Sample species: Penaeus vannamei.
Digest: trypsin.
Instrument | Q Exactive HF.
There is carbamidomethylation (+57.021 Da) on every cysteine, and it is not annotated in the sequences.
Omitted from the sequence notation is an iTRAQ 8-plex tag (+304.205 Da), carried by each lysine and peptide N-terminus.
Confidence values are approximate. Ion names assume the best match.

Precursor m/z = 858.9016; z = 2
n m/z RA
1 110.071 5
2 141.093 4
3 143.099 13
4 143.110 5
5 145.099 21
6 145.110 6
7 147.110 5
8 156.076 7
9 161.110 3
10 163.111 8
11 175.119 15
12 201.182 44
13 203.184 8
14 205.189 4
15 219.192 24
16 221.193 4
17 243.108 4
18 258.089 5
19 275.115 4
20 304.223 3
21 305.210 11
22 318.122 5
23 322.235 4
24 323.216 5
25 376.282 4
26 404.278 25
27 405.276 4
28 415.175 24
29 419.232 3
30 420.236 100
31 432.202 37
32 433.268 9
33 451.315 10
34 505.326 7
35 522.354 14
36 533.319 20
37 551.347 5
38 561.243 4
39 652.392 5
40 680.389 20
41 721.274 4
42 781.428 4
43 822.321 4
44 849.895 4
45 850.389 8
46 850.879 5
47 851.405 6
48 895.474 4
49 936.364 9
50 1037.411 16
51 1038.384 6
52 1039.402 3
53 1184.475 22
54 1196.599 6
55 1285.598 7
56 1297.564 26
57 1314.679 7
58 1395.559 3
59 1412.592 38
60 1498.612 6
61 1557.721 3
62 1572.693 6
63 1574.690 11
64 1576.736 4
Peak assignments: y1 +R 175.119, y3 +PC 432.202, y4 +E 561.243, y5 +C 721.274, y6 +T 822.321, y7 +N 936.364, y8 +T 1037.411, y9 +F 1184.475, y10 +I 1297.564, b1 +D 420.236, b2 +I 533.319, b3 +F 680.389, b5 +TN 895.474, b8 +TCE 1285.598, y2-NH3 318.122, y3-NH3 415.175, a2 505.326, a3 652.392, prec-H2O^2 849.895, prec-NH3^2 850.389, internal PC 258.089, tag ion 305.210
Best candidate: DIFTNTCEPCR
Confidence: 99%
Mods: only the fixed ones; Formula: C64[13C]7H113N20[15N]O24S2; Calculated mass: 1715.7914 Da; Precursor error: -1.6 ppm; Explained intensity: 50%; Cleavages seen: 9 of 10; Source protein: Putative basement membrane-specific heparan sulfate proteoglycan core protein isoform X11 (C7M84_005268, A0A3R7SUV3); Residues: 561-571; Organism: Penaeus vannamei; Stretches of unproven order: P9-C10